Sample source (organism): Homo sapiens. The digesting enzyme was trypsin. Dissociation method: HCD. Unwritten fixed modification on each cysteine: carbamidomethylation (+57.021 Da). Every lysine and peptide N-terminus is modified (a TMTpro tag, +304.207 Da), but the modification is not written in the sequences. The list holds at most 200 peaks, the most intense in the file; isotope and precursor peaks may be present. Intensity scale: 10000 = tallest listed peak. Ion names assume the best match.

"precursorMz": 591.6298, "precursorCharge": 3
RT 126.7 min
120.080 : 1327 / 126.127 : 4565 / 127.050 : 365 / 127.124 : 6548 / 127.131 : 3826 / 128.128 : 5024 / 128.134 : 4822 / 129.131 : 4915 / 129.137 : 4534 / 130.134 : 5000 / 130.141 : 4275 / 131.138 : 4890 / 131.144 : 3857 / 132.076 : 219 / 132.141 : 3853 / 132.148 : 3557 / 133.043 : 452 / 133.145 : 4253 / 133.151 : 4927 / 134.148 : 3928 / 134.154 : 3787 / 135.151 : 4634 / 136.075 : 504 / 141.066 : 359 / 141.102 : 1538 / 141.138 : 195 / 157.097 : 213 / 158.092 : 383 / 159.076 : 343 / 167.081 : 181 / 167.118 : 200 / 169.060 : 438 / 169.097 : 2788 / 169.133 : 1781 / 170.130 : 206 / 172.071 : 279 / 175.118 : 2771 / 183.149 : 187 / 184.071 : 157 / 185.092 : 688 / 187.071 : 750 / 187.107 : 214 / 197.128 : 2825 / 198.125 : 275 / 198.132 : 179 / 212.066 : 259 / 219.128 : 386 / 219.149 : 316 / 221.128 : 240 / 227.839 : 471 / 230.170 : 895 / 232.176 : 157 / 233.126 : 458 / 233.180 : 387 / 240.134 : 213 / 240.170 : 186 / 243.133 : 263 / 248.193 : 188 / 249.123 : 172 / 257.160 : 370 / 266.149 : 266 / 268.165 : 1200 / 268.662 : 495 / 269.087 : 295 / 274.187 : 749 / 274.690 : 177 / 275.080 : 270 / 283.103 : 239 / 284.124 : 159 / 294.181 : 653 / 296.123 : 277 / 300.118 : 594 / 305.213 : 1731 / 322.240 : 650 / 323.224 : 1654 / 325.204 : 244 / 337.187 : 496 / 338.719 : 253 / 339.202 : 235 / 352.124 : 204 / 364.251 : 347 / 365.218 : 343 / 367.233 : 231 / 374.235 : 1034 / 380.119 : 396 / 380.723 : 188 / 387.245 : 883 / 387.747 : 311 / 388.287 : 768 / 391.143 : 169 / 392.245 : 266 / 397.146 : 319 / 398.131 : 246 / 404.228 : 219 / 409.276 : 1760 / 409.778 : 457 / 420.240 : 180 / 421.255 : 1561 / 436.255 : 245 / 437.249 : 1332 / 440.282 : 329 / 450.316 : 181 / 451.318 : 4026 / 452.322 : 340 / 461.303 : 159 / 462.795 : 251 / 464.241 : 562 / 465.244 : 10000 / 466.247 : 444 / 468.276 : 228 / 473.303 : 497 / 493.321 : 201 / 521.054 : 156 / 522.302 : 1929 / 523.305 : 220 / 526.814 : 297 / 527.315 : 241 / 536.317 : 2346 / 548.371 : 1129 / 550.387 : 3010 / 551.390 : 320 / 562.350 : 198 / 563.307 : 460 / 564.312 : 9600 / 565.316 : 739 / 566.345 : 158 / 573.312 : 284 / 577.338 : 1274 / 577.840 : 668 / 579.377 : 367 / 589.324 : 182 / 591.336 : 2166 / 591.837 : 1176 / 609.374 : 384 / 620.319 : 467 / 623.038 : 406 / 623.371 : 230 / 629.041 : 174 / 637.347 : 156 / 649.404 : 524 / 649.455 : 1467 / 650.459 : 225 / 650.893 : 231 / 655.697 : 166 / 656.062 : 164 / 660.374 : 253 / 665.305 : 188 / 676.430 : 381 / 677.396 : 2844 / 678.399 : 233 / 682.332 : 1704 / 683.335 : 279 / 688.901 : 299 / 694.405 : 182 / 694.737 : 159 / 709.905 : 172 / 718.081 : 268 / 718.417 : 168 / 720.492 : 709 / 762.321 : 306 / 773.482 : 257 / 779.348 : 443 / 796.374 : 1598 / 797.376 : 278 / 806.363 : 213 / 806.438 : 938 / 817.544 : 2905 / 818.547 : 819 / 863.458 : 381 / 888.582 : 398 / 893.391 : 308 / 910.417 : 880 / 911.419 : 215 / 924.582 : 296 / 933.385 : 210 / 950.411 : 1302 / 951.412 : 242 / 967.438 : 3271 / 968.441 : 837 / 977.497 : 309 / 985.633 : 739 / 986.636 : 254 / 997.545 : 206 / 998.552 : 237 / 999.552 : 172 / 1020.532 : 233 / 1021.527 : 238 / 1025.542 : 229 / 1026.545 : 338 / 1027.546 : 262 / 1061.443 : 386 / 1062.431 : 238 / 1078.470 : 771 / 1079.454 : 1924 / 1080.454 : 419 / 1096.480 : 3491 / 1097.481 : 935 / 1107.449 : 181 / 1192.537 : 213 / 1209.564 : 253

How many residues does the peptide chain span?
Residues: 12.

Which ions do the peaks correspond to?
- y(1) +R, 175.118
- y(2) +V, 274.187
- y(3) +F, 421.255
- y(4) +T, 522.302
- y(5) +C, 682.332
- y(6) +N, 796.374
- y(7) +N, 910.417
- y(8) +G, 967.438
- y(9) +E, 1096.480
- y(10) +I, 1209.564
- b(1) +C, 465.244
- b(2) +V, 564.312
- b(3) +I, 677.396
- b(4) +E, 806.438
- b(5) +G, 863.458
- b(6) +N, 977.497
- y(1)-NH3, 158.092
- y(2)-NH3, 257.160
- y(3)-NH3, 404.228
- y(5)-NH3, 665.305
- y(6)-NH3, 779.348
- y(7)-NH3, 893.391
- y(8)-NH3, 950.411
- y(9)-H2O, 1078.470
- y(9)-NH3, 1079.454
- y(10)-NH3, 1192.537
- a(1), 437.249
- a(2), 536.317
- a(3), 649.404
- internal EG-CO, 159.076
- internal EG-H2O, 169.060
- internal GN, 172.071
- internal EG, 187.071
- internal TF-CO, 221.128
- internal IE, 243.133
- internal TF, 249.123
- internal NC, 275.080
- Imm-F, 120.080
- Imm-C(cam), 133.043
- tag ion, 305.213
- reporter ion, 126.127
- reporter ion, 127.124
- reporter ion, 127.131
- reporter ion, 128.128
- reporter ion, 128.134
- reporter ion, 129.131
- reporter ion, 129.137
- reporter ion, 130.134
- reporter ion, 130.141
- reporter ion, 131.138
- reporter ion, 131.144
- reporter ion, 132.141
- reporter ion, 132.148
- reporter ion, 133.145
- reporter ion, 133.151
- reporter ion, 134.148
- reporter ion, 134.154
- reporter ion, 135.151
- b(1) M+1, 466.247
- y(4) M+1, 523.305
- b(2) M+1, 565.316
- b(3) M+1, 678.399
- y(5) M+1, 683.335
- y(6) M+1, 797.376
- y(7) M+1, 911.419
- y(8)-NH3 M+1, 951.412
- y(8) M+1, 968.441
- y(9)-NH3 M+1, 1080.454
- y(9) M+1, 1097.481

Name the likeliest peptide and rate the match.
CVIEGNNCTFVR
Assignment confidence: firm

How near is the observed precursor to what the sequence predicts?
The theoretical value, m/z 591.6296, yields a relative error of +0.3 ppm.

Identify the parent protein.
Poly(A) RNA polymerase, mitochondrial (MTPAP, Q9NVV4), residues 412 to 423.

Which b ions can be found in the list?
b1, b2, b3, b4, b5 and b6.

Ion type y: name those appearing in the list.
y1, y2, y3, y4, y5, y6, y7, y8, y9 and y10.